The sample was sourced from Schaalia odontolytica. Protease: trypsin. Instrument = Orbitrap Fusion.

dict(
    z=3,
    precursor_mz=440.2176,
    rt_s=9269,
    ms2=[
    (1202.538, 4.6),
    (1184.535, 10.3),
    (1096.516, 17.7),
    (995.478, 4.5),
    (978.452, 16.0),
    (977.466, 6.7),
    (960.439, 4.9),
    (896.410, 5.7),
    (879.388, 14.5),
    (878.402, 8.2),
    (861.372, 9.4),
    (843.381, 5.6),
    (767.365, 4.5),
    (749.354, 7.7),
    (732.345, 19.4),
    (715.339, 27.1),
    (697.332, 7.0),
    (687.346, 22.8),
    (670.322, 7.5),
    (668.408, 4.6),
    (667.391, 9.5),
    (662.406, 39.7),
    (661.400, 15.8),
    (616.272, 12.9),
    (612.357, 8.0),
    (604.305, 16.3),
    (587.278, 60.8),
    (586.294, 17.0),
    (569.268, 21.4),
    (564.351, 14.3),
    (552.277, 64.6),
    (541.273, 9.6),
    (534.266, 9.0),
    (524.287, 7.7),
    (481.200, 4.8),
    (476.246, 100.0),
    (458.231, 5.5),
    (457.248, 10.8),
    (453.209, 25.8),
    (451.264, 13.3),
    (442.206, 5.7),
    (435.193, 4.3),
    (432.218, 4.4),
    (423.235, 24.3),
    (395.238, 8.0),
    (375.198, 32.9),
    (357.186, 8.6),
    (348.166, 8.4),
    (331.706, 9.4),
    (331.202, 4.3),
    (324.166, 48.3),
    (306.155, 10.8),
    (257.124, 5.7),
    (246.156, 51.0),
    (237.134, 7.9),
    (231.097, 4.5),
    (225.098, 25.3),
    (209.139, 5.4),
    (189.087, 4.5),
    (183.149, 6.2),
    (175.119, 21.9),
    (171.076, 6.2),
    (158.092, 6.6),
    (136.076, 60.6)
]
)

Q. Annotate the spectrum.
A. y1 175.119 | y2 246.156 | y3 375.198 | y4 476.246 | y5 604.305 | y6 767.365 | y7 896.410 | y8 995.478 | b3 324.166 | b4 423.235 | b5 552.277 | b6 715.339 | y1-NH3 158.092 | y3-H2O 357.186 | y4-H2O 458.231 | y5-H2O 586.294 | y5-NH3 587.278 | y6-H2O 749.354 | y7-H2O 878.402 | y7-NH3 879.388 | y8-H2O 977.466 | y8-NH3 978.452 | y10-NH3 1202.538 | b3-H2O 306.155 | b5-H2O 534.266 | b6-H2O 697.332 | a4 395.238 | a6 687.346 | int. HV-CO 209.139 | int. SH 225.098 | int. TE 231.097 | int. HV 237.134 | int. SHVE 453.209 | imm(Y) 136.076

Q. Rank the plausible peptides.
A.
  VSHVEYQTEAR, probability 0.99